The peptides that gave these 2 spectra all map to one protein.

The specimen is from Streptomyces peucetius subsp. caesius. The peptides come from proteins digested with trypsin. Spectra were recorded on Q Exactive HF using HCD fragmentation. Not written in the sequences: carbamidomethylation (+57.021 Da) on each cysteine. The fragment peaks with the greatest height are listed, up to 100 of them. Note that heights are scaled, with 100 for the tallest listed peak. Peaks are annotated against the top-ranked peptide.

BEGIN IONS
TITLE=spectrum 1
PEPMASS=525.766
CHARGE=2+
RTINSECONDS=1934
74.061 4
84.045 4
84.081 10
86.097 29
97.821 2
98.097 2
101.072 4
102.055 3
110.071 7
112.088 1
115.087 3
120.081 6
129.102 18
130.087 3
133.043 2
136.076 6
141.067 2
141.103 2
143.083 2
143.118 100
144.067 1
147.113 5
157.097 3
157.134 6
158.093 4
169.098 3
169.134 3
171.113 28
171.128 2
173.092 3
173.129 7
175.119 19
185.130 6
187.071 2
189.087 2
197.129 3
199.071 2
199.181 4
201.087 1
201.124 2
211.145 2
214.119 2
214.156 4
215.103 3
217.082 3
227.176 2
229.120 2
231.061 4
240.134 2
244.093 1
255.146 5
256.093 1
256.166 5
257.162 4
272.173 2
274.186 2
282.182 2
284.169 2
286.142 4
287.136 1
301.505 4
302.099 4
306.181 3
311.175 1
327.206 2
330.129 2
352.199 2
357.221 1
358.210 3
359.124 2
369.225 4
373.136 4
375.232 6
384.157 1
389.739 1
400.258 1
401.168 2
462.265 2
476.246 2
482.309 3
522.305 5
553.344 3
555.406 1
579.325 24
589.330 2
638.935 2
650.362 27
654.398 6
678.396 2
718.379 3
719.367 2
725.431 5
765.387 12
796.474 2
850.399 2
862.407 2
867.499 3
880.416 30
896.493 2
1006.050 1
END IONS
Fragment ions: {"y1": 175.12, "y2": 274.19, "y3": 375.23, "y4": 522.31, "y5": 579.33, "y6": 650.36, "y7": 765.39, "y8": 880.42, "b2": 171.11, "b3": 286.14, "b4": 401.17, "y1-17": 158.09, "y2-17": 257.16, "y3-18": 357.22, "y3-17": 358.21, "y8-18": 862.41, "a2": 143.12, "int(TV-28)": 173.13, "int(DA)": 187.07, "int(TV)": 201.12, "int(VD)": 215.10, "int(DD)": 231.06, "int(DAG)": 244.09, "int(DDA)": 302.10, "int(VDD)": 330.13, "imm. T": 74.06, "imm. R-17": 112.09, "imm. F": 120.08}
Potential peptides:
* AVDDAGFTVR (prob. 99%)

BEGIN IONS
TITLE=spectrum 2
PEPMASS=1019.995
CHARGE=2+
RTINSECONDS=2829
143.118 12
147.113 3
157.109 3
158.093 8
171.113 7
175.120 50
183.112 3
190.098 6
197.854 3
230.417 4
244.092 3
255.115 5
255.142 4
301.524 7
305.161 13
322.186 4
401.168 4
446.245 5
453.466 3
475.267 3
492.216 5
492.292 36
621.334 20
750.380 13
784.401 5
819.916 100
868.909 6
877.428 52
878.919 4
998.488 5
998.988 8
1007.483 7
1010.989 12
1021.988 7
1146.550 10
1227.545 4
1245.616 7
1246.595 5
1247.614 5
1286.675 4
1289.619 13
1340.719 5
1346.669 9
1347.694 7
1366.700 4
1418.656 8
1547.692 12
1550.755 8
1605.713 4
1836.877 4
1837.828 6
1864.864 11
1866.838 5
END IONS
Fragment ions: {"y1": 175.12, "y2": 322.19, "y4": 492.29, "y5": 621.33, "y6": 750.38, "y8": 1007.48, "y13(2+)": 784.40, "y14(2+)": 819.92, "y15(2+)": 877.43, "b2": 171.11, "b4": 401.17, "b12": 1289.62, "b13": 1418.66, "b14": 1547.69, "b17": 1864.86, "y1-18": 157.11, "y1-17": 158.09, "y2-17": 305.16, "y4-17": 475.27, "y9-17": 1146.55, "y10-17": 1245.62, "y11-17": 1346.67, "y13-17": 1550.76, "y15-17(2+)": 868.91, "a2": 143.12, "a17": 1836.88, "precursor-18(2+)": 1010.99, "int(DAG)": 244.09}
Potential peptides:
* AVDDAGFTVRQEEEGLFR (prob. 99%)

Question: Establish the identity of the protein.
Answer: GTPase Obg (obgE, A0ABY6I544).

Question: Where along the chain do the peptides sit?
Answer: AVDDAGFTVR (350-359), AVDDAGFTVRQEEEGLFR (350-367).

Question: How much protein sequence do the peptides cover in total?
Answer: Of 478 residues, they cover 18 (4%).